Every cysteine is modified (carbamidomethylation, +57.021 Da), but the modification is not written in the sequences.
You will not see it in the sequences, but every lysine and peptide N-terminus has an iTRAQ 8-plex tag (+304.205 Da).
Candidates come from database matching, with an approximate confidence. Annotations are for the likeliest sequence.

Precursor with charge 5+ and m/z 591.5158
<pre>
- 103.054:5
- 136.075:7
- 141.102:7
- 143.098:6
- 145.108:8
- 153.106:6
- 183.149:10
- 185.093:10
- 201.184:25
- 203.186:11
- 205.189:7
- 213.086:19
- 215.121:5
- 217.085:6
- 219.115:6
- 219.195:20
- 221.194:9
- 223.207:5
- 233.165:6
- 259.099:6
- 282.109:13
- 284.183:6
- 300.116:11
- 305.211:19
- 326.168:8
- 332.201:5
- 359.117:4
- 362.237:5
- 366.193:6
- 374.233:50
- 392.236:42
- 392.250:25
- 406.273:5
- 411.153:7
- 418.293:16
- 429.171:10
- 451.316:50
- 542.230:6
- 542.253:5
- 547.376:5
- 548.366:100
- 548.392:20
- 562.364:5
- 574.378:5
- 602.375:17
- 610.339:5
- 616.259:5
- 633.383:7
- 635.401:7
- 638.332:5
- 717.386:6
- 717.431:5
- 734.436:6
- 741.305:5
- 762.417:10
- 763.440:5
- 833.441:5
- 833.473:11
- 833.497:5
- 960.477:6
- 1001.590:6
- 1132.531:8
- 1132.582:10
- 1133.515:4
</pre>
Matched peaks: 451.316 y1, 548.366 y2, 392.250 b1, 602.375 b3, 574.378 a3, 282.109 PDS-H2O internal, 300.116 PDS internal, 326.168 PID internal, 305.211 whole tag
Proposed peptide: SPIDNGADGIAFFIAAPDSEIPK
Conf.: low

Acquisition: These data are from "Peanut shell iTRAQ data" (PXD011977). Derived from Arachis hypogaea. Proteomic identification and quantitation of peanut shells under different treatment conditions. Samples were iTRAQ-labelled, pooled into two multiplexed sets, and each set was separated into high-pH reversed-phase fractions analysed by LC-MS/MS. The enzyme used for digestion was trypsin. Measured on TripleTOF 5600.